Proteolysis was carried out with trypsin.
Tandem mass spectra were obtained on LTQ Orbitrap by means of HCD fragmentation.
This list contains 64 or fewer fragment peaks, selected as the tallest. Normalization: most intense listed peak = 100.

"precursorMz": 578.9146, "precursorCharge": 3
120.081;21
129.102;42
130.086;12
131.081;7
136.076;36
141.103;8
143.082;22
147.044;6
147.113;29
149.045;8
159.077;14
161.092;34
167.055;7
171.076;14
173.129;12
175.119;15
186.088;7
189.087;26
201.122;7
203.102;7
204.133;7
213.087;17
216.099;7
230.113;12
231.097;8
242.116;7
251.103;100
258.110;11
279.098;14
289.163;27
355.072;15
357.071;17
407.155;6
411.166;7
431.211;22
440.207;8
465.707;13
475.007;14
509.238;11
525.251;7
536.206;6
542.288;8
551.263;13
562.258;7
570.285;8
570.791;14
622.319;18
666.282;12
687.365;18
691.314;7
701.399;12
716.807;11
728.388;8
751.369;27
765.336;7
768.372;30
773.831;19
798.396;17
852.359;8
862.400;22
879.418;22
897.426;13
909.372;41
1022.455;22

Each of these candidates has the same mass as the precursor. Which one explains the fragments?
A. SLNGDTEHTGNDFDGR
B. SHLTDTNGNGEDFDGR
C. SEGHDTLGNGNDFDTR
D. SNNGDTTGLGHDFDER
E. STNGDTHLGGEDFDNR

Option E. Matched b and y ions stand at 2 for A, 2 for B, 2 for C, 1 for D and 9 for E.

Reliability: confident
Ion assignments: 120.081 is immonium F, 161.092 is a(2), 171.076 is b(2)-H2O, 175.119 is y(1), 189.087 is b(2), 289.163 is y(2), 411.166 is internal GDTH, 551.263 is y(4), 666.282 is y(5), 716.807 is y(13)^2, 773.831 is y(14)^2, 909.372 is y(8), 1022.455 is y(9)